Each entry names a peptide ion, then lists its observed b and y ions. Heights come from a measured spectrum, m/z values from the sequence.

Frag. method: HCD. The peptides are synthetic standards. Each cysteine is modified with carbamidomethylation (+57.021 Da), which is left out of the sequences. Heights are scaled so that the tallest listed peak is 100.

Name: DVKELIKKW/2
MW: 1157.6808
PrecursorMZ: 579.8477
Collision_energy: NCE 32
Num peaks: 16
205.097 97 y1
333.192 75 y2
343.198 10 b3
461.287 40 y3
472.240 31 b4
472.800 100 y7(2+)
477.803 54 b8(2+)
522.334 50 y8(2+)
574.371 16 y4
585.324 46 b5
687.455 28 y5
698.408 23 b6
816.498 50 y6
826.503 13 b7
944.593 26 y7
954.598 34 b8

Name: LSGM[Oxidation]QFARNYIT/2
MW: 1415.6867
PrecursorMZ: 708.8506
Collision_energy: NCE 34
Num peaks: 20
120.066 41 y1
201.123 78 b2
233.150 43 y2
258.145 44 b3
405.180 37 b4
454.226 21 b8(2+)
511.248 100 b9(2+)
533.239 10 b5
592.779 38 b10(2+)
649.322 7 b11(2+)
652.309 16 y11(2+)
666.357 43 y5
737.394 88 y6
884.462 81 y7
907.445 17 b8
1012.521 74 y8
1021.488 71 b9
1184.552 74 b10
1216.578 22 y10
1303.610 13 y11

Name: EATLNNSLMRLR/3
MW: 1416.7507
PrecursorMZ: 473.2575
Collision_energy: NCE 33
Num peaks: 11
175.119 17 y1
201.087 2 b2
288.203 7 y2
344.718 2 y5(2+)
388.234 8 y6(2+)
445.255 28 y7(2+)
502.277 100 y8(2+)
558.819 40 y9(2+)
609.343 36 y10(2+)
644.861 6 y11(2+)
688.429 2 y5

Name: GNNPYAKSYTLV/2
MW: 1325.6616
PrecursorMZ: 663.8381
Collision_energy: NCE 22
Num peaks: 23
118.086 12 y1
172.072 28 b2
231.170 63 y2
286.115 31 b3
332.218 11 y3
383.167 3 b4
495.281 3 y4
521.284 35 y9(2+)
546.231 3 b5
548.757 28 b10(2+)
578.306 48 y10(2+)
605.299 75 b11(2+)
617.268 17 b6
710.408 16 y6
745.363 7 b7
781.445 14 y7
832.395 3 b8
944.509 15 y8
995.458 18 b9
1041.562 100 y9
1096.506 68 b10
1155.604 6 y10
1209.590 17 b11

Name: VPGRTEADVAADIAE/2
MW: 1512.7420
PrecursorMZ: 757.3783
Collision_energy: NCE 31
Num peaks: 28
148.060 12 y1
197.128 1 b2
219.098 24 y2
254.150 1 b3
332.182 3 y3
410.251 1 b4
413.706 16 b8(2+)
447.209 1 y4
463.241 15 b9(2+)
498.759 17 b10(2+)
518.246 1 y5
534.278 7 b11(2+)
589.283 1 y6
591.791 100 b12(2+)
640.341 3 b6
648.333 4 b13(2+)
683.852 2 b14(2+)
688.351 1 y7
707.844 1 y14(2+)
711.378 4 b7
826.405 20 b8
925.474 13 b9
996.511 11 b10
1067.548 9 b11
1182.575 58 b12
1295.659 8 b13
1366.696 2 b14
1414.681 1 y14

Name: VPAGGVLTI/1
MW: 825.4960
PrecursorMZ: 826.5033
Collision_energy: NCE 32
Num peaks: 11
197.128 11 b2
233.150 5 y2
268.166 6 b3
325.187 6 b4
346.234 2 y3
382.208 100 b5
481.277 52 b6
559.345 1 y6
594.361 19 b7
695.409 4 b8
727.435 14 y8

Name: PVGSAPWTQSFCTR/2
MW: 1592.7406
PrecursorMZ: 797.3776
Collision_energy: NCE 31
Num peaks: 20
175.119 5 y1
197.128 23 b2
254.150 16 b3
276.167 2 y2
341.182 16 b4
412.219 15 b5
436.197 3 y3
509.272 2 b6
583.266 7 y4
591.772 15 y9(2+)
627.290 3 y10(2+)
670.298 10 y5
798.356 24 y6
899.404 20 y7
1085.483 10 y8
1182.536 100 y9
1253.573 12 y10
1340.605 5 y11
1397.627 24 y12
1496.695 3 y13

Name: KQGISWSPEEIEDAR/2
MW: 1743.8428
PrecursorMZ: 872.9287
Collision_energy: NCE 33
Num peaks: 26
175.119 17 y1
246.156 100 y2
257.161 12 b2
314.182 6 b3
361.183 9 y3
427.266 9 b4
479.727 2 y8(2+)
490.226 5 y4
514.298 6 b5
523.243 1 y9(2+)
603.310 13 y5
700.378 6 b6
732.352 9 y6
787.410 8 b7
808.881 1 y14(2+)
861.395 3 y7
958.448 53 y8
1013.505 1 b9
1045.480 41 y9
1142.548 2 b10
1231.559 20 y10
1255.632 1 b11
1318.591 37 y11
1431.675 2 y12
1488.697 11 y13
1499.701 2 b13